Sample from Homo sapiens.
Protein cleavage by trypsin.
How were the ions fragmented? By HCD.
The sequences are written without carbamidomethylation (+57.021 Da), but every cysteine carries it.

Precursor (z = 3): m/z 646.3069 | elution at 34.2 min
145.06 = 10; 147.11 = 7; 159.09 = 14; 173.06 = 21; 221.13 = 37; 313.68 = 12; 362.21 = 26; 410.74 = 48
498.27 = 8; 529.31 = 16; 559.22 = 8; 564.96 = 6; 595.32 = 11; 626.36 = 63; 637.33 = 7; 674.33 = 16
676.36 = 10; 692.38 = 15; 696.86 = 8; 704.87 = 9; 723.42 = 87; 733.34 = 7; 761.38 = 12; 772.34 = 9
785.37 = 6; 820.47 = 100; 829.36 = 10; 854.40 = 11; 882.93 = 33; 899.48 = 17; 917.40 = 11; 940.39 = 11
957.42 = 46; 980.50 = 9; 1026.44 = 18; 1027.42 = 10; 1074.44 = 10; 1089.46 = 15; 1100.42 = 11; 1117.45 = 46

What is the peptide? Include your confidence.
(carb)-EGWERAGQCPPPPERK
Estimated confidence: 0.99

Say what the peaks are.
- a1, 145.06
- y1, 147.11
- imm W, 159.09
- b1, 173.06
- y5^2, 313.68
- y6^2, 362.21
- y7^2, 410.74
- y4, 529.31
- y5, 626.36
- y12^2, 696.86
- y6, 723.42
- y13^2, 761.38
- b6, 772.34
- y7, 820.47
- b7, 829.36
- y15^2, 882.93
- b8-NH3, 940.39
- b8, 957.42
- y8, 980.50
- a9, 1089.46
- b9-NH3, 1100.42
- b9, 1117.45

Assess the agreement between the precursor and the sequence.
The m/z calculates to 646.3076, so the error is -1.1 ppm.

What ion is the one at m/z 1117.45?
Peak at m/z 1117.45, assigned b9: the first 9 residues (EGWERAGQC), charge 1+.